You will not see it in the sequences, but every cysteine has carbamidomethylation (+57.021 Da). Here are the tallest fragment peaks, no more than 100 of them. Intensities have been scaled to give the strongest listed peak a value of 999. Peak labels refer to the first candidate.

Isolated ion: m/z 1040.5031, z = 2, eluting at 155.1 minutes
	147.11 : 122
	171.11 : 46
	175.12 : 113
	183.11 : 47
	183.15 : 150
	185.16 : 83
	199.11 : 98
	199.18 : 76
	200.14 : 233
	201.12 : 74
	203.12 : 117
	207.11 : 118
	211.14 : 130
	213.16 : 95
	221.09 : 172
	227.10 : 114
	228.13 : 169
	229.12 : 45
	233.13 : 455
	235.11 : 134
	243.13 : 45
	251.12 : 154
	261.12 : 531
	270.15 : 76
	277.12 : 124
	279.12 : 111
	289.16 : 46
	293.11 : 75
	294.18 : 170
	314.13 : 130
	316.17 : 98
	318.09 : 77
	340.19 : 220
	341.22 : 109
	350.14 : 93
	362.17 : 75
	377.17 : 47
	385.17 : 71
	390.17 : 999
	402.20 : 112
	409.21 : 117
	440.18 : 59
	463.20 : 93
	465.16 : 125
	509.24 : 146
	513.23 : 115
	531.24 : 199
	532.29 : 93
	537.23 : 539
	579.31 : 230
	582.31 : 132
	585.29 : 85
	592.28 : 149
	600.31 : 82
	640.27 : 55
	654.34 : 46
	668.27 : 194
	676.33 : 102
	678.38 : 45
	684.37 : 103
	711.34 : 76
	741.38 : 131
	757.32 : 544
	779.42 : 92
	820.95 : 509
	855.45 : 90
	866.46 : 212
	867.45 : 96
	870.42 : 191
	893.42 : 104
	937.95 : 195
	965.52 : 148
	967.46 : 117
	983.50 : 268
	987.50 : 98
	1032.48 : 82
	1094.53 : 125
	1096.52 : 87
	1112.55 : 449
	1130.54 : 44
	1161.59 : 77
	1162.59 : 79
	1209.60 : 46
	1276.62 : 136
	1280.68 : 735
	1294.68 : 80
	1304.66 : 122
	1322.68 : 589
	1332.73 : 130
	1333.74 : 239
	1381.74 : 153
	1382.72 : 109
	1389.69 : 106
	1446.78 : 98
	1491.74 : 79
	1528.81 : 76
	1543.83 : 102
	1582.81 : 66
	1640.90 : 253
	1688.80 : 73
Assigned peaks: y1 at 147.11 | y2 at 294.18 | y3 at 409.21 | y5 at 579.31 | y6 at 678.38 | y7 at 779.42 | y8 at 866.46 | y9 at 965.52 | y12 at 1280.68 | y13 at 1381.74 | y14 at 1528.81 | b2 at 235.11 | b3 at 350.14 | b4 at 465.16 | a2 at 207.11
Best candidate: YADDSFTPAFVSTVGIDFK (confident)
Modifications: none | Molecular formula: C97H138N20O31 | Precursor error: +3.8 ppm | Matched intensity: 16% | Residues the ladder does not order: Y1-A2, P8-F10, G15-I16

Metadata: Sample: Mus musculus. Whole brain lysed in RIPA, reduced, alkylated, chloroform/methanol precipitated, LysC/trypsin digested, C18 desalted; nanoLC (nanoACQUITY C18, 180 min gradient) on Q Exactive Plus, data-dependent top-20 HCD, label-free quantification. The sample: material: whole brain; genotype: wild type (Grb2 fl/fl control). The digesting enzyme was trypsin. Tandem mass spectra were obtained on Q Exactive Plus by means of HCD fragmentation.